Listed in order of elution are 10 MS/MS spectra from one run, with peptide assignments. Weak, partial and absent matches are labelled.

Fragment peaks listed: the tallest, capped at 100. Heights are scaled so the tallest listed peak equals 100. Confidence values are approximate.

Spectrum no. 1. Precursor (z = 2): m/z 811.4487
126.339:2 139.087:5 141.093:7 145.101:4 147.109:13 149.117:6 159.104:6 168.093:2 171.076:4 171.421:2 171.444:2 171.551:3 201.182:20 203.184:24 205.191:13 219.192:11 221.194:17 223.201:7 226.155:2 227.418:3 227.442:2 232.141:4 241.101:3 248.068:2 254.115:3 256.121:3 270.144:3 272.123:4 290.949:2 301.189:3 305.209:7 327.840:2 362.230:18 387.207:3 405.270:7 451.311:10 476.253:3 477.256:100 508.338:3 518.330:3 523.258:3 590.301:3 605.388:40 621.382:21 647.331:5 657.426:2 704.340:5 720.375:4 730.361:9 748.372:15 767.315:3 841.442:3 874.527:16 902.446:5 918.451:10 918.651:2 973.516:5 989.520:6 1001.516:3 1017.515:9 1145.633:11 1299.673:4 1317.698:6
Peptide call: (+304.21)-GDP(+15.99)GTP(+15.99)GVPGK(+304.21)
Chance of being right: 0.45
Also possible: (+304.21)-GDP(+15.99)GTPGVP(+15.99)GK(+304.21) (prob. 0.25)
Too few site-determining ions to place the modification firmly.
Annotation (top candidate):
| m/z | ion |
|---|---|
| 451.311 | y1 |
| 508.338 | y2 |
| 605.388 | y3 |
| 874.527 | y6 |
| 1145.633 | y9 |
| 362.230 | b1 |
| 477.256 | b2 |
| 590.301 | b3 |
| 647.331 | b4 |
| 748.372 | b5 |
| 918.451 | b7 |
| 1017.515 | b8 |
| 730.361 | b5-H2O |
| 720.375 | a5 |
| 989.520 | a8 |
| 171.076 | int(P(+15.99)G) |
| 270.144 | int(P(+15.99)GV) |
| 272.123 | int(P(+15.99)GT) |
| 305.209 | whole tag |

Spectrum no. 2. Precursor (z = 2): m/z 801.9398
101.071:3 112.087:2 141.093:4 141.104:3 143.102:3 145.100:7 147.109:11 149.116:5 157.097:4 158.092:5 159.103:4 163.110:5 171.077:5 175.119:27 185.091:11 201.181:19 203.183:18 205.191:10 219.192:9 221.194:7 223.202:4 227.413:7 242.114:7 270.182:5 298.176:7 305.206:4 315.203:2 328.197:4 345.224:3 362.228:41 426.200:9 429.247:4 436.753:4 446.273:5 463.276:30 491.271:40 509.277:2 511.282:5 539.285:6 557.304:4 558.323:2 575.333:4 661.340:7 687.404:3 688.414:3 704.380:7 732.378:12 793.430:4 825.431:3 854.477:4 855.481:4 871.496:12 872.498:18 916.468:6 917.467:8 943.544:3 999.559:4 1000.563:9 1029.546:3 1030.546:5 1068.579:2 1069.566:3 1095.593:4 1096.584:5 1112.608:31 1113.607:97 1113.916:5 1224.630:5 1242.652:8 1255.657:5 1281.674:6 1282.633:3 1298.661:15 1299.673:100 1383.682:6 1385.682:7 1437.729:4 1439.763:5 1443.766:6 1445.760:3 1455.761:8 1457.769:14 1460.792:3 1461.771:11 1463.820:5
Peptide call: (+304.21)-GEP(+15.99)GAP(+15.99)AIQTGIR
Chance of being right: 0.75
Annotation:
| m/z | ion |
|---|---|
| 175.119 | y1 |
| 345.224 | y3 |
| 446.273 | y4 |
| 687.404 | y6 |
| 871.496 | y8 |
| 999.559 | y10 |
| 1112.608 | y11 |
| 362.228 | b1 |
| 491.271 | b2 |
| 661.340 | b4 |
| 732.378 | b5 |
| 916.468 | b7 |
| 1029.546 | b8 |
| 158.092 | y1-NH3 |
| 328.197 | y3-NH3 |
| 429.247 | y4-NH3 |
| 557.304 | y5-NH3 |
| 854.477 | y8-NH3 |
| 1095.593 | y11-NH3 |
| 1224.630 | y12-NH3 |
| 1298.661 | b11-NH3 |
| 463.276 | a2 |
| 704.380 | a5 |
| 793.430 | precursor-NH3++ |
| 242.114 | int(P(+15.99)GA) |
| 298.176 | int(P(+15.99)AI) |
| 426.200 | int(P(+15.99)GAP(+15.99)A) |
| 101.071 | imm Q |
| 112.087 | imm R-NH3 |

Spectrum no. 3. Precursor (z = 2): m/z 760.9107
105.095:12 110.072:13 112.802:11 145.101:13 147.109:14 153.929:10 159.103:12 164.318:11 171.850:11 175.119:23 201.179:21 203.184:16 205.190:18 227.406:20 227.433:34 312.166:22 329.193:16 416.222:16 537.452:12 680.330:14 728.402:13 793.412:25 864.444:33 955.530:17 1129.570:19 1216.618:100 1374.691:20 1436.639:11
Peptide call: (+304.21)-SC(+71.04)GGLALQSPGR
Chance of being right: 0.90
Error: -1.0 ppm
Annotation:
| m/z | ion |
|---|---|
| 175.119 | y1 |
| 329.193 | y3 |
| 416.222 | y4 |
| 728.402 | y7 |
| 955.530 | y10 |
| 1129.570 | y11 |
| 680.330 | b4 |
| 793.412 | b5 |
| 864.444 | b6 |
| 312.166 | y3-NH3 |

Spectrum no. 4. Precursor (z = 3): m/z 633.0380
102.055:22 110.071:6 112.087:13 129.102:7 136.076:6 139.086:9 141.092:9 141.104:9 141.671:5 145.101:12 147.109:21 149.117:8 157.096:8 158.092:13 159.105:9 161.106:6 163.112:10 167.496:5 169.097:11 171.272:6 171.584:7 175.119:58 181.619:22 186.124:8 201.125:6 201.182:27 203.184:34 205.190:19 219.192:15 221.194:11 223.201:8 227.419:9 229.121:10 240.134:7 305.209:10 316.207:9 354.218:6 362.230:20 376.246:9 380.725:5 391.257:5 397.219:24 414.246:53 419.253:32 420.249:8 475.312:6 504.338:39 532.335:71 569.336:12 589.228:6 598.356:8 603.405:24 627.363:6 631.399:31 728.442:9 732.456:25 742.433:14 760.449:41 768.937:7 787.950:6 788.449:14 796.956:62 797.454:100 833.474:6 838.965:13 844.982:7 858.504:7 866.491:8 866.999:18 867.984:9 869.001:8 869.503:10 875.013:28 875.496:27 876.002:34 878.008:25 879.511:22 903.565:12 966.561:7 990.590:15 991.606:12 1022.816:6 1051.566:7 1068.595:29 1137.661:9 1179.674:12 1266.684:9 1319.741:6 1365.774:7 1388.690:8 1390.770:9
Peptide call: unknown

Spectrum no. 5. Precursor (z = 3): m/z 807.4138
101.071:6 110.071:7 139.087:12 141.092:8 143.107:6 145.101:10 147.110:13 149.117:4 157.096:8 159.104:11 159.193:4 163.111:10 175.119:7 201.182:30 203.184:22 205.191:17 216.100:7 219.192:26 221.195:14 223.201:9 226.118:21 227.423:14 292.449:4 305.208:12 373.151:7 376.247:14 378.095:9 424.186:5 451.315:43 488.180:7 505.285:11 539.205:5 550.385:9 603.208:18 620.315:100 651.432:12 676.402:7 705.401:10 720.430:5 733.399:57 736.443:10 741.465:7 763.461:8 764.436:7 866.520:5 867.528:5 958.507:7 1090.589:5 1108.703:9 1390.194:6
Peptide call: (+304.21)-AEDIPQM(+15.99)DDAFSQTVK(+304.21) with an M+1 precursor
Chance of being right: 0.95
Annotation:
| m/z | ion |
|---|---|
| 451.315 | y1 |
| 550.385 | y2 |
| 651.432 | y3 |
| 866.520 | y5 |
| 376.247 | b1 |
| 505.285 | b2 |
| 620.315 | b3 |
| 733.399 | b4 |
| 958.507 | b6 |
| 705.401 | a4 |
| 373.151 | int(PQM(+15.99)) |
| 378.095 | int(M(+15.99)DD) |
| 488.180 | int(PQM(+15.99)D) |
| 603.208 | int(PQM(+15.99)DD) |
| 101.071 | imm Q |
| 305.208 | whole tag |
| 867.528 | y5 M+1 |

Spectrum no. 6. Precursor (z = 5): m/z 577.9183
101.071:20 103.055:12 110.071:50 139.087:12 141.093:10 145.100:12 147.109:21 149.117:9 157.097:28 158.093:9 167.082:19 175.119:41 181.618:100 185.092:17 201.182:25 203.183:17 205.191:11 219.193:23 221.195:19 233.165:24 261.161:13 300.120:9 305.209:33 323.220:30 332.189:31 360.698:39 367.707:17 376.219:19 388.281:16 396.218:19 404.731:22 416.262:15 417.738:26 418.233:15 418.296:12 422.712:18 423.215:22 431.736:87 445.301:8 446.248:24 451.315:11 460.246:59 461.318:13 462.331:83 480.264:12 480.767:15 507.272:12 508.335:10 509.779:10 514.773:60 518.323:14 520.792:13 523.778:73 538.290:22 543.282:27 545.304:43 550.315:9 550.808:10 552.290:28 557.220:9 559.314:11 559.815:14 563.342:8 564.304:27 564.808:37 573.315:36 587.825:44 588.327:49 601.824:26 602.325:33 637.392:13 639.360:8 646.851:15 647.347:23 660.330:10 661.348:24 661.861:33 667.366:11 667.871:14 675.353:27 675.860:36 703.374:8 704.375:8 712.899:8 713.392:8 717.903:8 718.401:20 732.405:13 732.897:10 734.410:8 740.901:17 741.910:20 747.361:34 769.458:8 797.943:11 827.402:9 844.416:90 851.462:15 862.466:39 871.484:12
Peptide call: no confident match

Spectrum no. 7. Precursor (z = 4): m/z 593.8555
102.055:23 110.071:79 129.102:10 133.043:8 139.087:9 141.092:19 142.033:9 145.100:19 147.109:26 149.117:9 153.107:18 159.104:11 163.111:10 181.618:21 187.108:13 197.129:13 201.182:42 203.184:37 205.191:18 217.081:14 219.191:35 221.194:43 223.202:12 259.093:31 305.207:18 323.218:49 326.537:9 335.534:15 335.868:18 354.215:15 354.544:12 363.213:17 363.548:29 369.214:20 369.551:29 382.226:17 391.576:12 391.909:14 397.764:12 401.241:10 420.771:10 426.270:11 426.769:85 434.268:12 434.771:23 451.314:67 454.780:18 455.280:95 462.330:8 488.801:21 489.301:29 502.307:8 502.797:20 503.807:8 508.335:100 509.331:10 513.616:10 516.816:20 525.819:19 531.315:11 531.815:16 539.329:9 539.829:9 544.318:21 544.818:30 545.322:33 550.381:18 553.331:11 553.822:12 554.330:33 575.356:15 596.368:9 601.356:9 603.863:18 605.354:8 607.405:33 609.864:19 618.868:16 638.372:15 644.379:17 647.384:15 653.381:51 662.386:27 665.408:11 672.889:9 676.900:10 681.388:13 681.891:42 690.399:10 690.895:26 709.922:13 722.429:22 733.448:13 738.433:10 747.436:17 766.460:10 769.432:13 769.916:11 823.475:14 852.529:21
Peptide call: (+304.21)-K(+304.21)D(+57.02)PTVSSLLTDVK(+304.21)
Chance of being right: 0.50
Also possible: (+304.21)-K(+304.21)DPTVSSLLTD(+57.02)VK(+304.21) (prob. 0.15)
Too few site-determining ions to place the modification firmly.
Annotation (top candidate):
| m/z | ion |
|---|---|
| 451.314 | y1 |
| 550.381 | y2 |
| 665.408 | y3 |
| 766.460 | y4 |
| 455.280 | b2++ |
| 503.807 | b3++ |
| 554.330 | b4++ |
| 603.863 | b5++ |
| 647.384 | b6++ |
| 690.895 | b7++ |
| 747.436 | b8++ |
| 531.815 | y7-NH3++ |
| 545.322 | b4-H2O++ |
| 638.372 | b6-H2O++ |
| 681.891 | b7-H2O++ |
| 738.433 | b8-H2O++ |

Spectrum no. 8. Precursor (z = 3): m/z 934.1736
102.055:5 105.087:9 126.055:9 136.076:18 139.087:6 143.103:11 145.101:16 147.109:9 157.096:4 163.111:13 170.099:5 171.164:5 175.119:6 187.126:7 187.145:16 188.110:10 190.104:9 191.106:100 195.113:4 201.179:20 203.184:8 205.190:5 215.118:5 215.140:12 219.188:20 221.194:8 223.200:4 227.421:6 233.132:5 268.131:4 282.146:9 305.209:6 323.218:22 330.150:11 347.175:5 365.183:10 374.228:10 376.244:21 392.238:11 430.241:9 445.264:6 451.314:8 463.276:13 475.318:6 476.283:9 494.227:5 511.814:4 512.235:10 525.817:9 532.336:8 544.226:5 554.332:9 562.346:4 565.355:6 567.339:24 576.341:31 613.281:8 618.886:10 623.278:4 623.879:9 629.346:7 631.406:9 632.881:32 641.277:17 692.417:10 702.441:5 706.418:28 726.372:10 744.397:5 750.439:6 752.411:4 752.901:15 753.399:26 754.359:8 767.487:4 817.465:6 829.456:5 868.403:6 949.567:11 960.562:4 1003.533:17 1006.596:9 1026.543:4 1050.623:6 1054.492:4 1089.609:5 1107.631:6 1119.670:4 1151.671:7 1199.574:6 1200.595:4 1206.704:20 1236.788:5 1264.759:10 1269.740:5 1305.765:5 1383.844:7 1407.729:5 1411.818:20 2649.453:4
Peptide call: (+304.21)-AVGVADADYSELVSIGSK(+304.21)PSAR
Chance of being right: 0.99
Error: -8.5 ppm
Peptide ends: one end was not made by the enzyme
Annotation:
| m/z | ion |
|---|---|
| 175.119 | y1 |
| 430.241 | y4 |
| 949.567 | y6 |
| 1006.596 | y7 |
| 1119.670 | y8 |
| 1206.704 | y9 |
| 1305.765 | y10 |
| 376.244 | b1 |
| 475.318 | b2 |
| 532.336 | b3 |
| 631.406 | b4 |
| 702.441 | b5 |
| 817.465 | b6 |
| 1003.533 | b8 |
| 102.055 | imm E |
| 136.076 | imm Y |
| 305.209 | whole tag |

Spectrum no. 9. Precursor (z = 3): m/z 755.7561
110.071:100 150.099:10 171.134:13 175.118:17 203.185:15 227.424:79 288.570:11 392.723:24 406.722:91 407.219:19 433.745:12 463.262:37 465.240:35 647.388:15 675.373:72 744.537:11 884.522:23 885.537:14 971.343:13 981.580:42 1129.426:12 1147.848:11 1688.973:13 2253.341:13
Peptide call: (+304.21)-C(+57.02)PLHLVQMPPVIVETAR with an M+1 precursor
Chance of being right: 0.90
Annotation:
| m/z | ion |
|---|---|
| 175.118 | y1 |
| 884.522 | y8 |
| 981.580 | y9 |
| 465.240 | b1 |
| 675.373 | b3 |
| 406.722 | b4++ |
| 463.262 | b5++ |
| 647.388 | a3 |
| 110.071 | imm H |

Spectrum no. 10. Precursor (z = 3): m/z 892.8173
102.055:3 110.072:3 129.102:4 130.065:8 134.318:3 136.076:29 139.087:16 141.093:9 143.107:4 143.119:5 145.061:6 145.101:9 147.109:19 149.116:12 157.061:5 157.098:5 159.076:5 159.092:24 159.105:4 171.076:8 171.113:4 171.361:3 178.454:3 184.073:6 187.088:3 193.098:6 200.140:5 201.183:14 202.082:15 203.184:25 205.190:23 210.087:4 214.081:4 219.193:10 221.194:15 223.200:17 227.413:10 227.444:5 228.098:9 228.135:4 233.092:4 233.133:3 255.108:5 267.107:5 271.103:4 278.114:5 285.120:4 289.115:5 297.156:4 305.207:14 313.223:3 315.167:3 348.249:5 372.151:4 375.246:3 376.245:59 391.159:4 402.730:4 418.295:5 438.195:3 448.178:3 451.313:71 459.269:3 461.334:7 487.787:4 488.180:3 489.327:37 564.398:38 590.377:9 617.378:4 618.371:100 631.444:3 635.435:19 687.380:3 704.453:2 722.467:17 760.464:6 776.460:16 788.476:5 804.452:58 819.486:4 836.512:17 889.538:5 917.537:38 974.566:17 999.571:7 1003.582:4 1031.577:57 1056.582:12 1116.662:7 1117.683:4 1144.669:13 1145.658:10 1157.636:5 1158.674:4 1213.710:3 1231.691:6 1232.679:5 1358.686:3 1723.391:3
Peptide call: (+304.21)-ALEWLGGISSGGSTGYNSALK(+304.21)
Chance of being right: 0.75
Annotation:
| m/z | ion |
|---|---|
| 451.313 | y1 |
| 564.398 | y2 |
| 635.435 | y3 |
| 722.467 | y4 |
| 836.512 | y5 |
| 999.571 | y6 |
| 1056.582 | y7 |
| 1157.636 | y8 |
| 376.245 | b1 |
| 489.327 | b2 |
| 618.371 | b3 |
| 804.452 | b4 |
| 917.537 | b5 |
| 974.566 | b6 |
| 1031.577 | b7 |
| 1144.669 | b8 |
| 1231.691 | b9 |
| 704.453 | y4-H2O |
| 819.486 | y5-NH3 |
| 348.249 | a1 |
| 461.334 | a2 |
| 590.377 | a3 |
| 776.460 | a4 |
| 889.538 | a5 |
| 1003.582 | a7 |
| 1116.662 | a8 |
| 145.061 | int(SG) |
| 159.076 | int(TG) |
| 171.113 | int(LG) |
| 202.082 | int(NS) |
| 278.114 | int(YN) |
| 289.115 | int(SSGG) |
| 102.055 | imm E |
| 136.076 | imm Y |
| 159.092 | imm W |

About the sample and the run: The sample under study is from Capra hircus. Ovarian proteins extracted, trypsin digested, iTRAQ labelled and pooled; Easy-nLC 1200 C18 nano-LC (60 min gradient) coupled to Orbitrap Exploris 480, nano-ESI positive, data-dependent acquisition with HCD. Conditions of this sample: strain: Anhui white goat; material: ovary; itraq mix: prepubertal and pubertal ovaries. Proteolytic enzyme: trypsin.